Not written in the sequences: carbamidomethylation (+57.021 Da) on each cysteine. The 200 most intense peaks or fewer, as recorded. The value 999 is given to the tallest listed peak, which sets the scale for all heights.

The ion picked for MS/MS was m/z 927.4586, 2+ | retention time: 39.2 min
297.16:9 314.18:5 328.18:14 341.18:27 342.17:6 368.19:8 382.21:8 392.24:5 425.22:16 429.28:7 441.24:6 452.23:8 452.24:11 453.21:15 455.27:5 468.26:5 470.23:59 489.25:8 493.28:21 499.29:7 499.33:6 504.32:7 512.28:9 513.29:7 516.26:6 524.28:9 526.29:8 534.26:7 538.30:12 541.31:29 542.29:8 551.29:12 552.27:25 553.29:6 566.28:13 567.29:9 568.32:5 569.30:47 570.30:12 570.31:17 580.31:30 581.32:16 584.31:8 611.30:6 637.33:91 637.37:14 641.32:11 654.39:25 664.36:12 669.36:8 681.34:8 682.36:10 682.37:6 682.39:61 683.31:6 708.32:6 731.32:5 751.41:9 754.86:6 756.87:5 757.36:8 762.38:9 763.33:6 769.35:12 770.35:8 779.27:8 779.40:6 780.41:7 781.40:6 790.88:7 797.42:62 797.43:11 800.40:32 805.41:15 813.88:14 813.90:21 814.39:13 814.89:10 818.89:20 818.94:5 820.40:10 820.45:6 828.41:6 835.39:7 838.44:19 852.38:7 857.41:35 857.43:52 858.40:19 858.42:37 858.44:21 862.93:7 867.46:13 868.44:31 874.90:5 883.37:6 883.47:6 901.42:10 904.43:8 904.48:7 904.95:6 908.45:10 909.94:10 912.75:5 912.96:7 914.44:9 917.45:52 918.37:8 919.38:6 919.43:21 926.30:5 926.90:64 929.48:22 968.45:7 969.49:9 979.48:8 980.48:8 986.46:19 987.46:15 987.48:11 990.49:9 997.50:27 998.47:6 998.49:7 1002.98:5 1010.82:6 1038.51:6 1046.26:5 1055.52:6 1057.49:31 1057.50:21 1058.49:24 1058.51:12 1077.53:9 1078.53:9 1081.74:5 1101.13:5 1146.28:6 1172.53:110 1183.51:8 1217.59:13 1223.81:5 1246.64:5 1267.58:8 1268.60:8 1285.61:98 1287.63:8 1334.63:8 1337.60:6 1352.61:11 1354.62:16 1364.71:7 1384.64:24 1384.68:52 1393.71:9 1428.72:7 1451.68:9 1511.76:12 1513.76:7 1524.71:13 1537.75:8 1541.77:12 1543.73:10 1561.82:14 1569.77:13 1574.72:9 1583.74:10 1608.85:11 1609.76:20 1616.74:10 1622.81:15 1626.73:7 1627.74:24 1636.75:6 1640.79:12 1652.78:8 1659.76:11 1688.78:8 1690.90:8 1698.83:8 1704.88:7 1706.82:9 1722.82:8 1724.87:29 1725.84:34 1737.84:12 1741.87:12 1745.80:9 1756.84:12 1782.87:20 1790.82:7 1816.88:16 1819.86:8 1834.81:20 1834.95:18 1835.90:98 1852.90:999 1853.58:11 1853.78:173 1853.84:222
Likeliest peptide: AGVGGQVLDAEGYGSQFAK
How sure: confident
Runners-up: none close
Mods: none
Calculated mass: 1852.8955 Da
Error: +3.8 ppm
Bond coverage: 16 of 18
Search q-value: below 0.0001
Observed mass: 1852.903 Da
Stretches of unproven order: Q16-F17, A18-K19
Fragment assignments: [(452.23, "b6-H2O+"), (453.21, "b6-NH3+"), (470.23, "b6+"), (493.28, "y4+"), (541.31, "a7+"), (551.29, "b7-H2O+"), (552.27, "b7-NH3+"), (569.30, "b7+"), (570.30, "b7+ isotope"), (580.31, "y5+"), (581.32, "y5+ isotope"), (637.33, "y6+"), (654.39, "a8+"), (682.39, "b8+"), (756.87, "y14++"), (779.40, "b9-H2O+"), (780.41, "b9-NH3+"), (797.42, "b9+"), (800.40, "y7+"), (813.90, "y16++"), (857.41, "y8+"), (858.42, "y8+ isotope"), (868.44, "b10+"), (968.45, "y9-H2O+"), (979.48, "b11-H2O+"), (980.48, "b11-H2O+ isotope"), (986.46, "y9+"), (987.46, "y9+ isotope"), (997.50, "b11+"), (1057.50, "y10+"), (1058.51, "y10+ isotope"), (1172.53, "y11+"), (1217.59, "b13+"), (1267.58, "y12-H2O+"), (1268.60, "y12-NH3+"), (1285.61, "y12+"), (1384.68, "y13+"), (1569.77, "y15+"), (1609.76, "y16-NH3+"), (1636.75, "b17+"), (1725.84, "y17+"), (1782.87, "y18+")]

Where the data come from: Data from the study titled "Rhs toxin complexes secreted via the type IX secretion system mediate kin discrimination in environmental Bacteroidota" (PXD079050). The origin of the sample is Chryseobacterium nematophagum. Conditions of this sample: material: culture supernatant (secreted proteins); time: overnight culture; extract: TCA precipitation. Enzymatic digestion was performed using trypsin. Which instrument? timsTOF HT.